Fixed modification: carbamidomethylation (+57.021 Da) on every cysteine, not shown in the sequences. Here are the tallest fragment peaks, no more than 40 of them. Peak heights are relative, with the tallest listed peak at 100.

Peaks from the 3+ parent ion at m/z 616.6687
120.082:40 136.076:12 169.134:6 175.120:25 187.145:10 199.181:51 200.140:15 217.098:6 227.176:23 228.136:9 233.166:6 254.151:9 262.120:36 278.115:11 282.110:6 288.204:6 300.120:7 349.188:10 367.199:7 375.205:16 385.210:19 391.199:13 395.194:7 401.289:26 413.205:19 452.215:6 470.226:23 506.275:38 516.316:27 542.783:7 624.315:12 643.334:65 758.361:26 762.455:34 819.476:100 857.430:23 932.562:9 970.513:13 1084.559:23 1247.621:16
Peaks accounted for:
175.120,y1
506.275,y4
643.334,y5
758.361,y6
857.430,y7
970.513,y8
1084.559,y9
542.783,y9^2+
1247.621,y10
624.315,y10^2+
227.176,b2
199.181,a2
200.140,internal NL-CO
228.136,internal NL
262.120,internal FN
278.115,internal YN
375.205,internal LFN
391.199,internal NLY
120.082,imm F
136.076,imm Y
Best match: ILFNLYNLVDHPYAR
Confidence: 0.99
Other possibilities: none
Precursor error: +6.1 ppm | Matched intensity: 58% | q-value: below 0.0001 | Order not fixed by the main ion series: F3-L5, P12-A14

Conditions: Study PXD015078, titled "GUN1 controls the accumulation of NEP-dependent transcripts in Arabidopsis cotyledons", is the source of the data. Sample origin: Arabidopsis thaliana. Sample conditions: strain: Col-0; genotype: wild type; material: seedlings (cotyledons); treatment: none (no lincomycin); time: 6 days after sowing; extract: soluble protein fraction. Protease used: trypsin. Spectra were acquired on Q Exactive.